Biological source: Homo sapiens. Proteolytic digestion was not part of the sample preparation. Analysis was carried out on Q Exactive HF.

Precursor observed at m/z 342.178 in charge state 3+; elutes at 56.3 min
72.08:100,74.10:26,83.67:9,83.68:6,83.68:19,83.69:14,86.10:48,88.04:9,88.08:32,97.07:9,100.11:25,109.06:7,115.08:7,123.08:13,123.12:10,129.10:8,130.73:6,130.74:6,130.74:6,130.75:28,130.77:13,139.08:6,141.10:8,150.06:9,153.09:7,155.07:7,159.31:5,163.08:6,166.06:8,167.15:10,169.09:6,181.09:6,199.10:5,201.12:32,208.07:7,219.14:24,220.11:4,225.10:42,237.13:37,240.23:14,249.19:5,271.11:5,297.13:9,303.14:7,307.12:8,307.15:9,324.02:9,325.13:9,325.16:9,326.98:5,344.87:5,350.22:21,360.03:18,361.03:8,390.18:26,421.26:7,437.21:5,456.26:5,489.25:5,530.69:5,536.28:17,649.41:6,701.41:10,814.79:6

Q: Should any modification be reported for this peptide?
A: Negative.

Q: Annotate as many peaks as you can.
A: {"72.08": "imm(V)", "86.10": "imm(L/I)", "88.04": "imm(D)", "237.13": "b2", "303.14": "y2", "350.22": "b3", "390.18": "y3", "421.26": "b4", "437.21": "internal HIAD", "489.25": "y4", "536.28": "b5"}

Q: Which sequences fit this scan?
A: VHIADVSHF 0.99